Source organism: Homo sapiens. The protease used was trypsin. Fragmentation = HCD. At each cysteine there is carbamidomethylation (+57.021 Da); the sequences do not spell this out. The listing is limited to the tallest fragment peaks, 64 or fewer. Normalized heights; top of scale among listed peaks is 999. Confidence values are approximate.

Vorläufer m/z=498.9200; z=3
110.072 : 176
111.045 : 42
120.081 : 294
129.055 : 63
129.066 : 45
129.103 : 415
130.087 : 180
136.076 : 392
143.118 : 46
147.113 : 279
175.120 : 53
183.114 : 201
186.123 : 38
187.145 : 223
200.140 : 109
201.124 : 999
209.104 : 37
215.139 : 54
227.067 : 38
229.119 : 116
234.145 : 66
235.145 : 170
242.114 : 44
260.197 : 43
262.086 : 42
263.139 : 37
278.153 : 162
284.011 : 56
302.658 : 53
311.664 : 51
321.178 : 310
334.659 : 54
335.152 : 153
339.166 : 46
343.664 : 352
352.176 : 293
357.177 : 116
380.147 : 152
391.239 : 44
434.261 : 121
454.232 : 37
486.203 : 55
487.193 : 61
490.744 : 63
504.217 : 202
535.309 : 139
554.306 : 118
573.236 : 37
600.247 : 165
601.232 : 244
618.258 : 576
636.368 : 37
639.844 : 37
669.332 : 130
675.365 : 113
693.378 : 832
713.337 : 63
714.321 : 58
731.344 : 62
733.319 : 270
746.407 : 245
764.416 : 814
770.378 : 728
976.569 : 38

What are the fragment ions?
147.113	y1
234.145	y2
321.178	y3
434.261	y4
535.309	y5
693.378	y7
764.416	y8
357.177	b3
504.217	b4
618.258	b5
731.344	b6
129.103	y1-H2O
130.087	y1-NH3
675.365	y7-H2O
746.407	y8-H2O
227.067	b2-NH3
339.166	b3-H2O
486.203	b4-H2O
487.193	b4-NH3
600.247	b5-H2O
601.232	b5-NH3
713.337	b6-H2O
714.321	b6-NH3
129.066	int. AG
183.114	int. LS-H2O
187.145	int. TL-CO
201.124	int. LS
215.139	int. TL
229.119	int. DL
262.086	int. M(ox)N

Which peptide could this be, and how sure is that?
QDLM(ox)NIAGTTLSSK
Est. probability: 0.90

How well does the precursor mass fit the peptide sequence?
The error is -0.9 ppm, given a calculated m/z of 498.9205.

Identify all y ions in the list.
y1, y2, y3, y4, y5, y7 and y8.

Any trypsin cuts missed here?
Missed sites: 0.

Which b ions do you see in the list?
b3, b4, b5 and b6.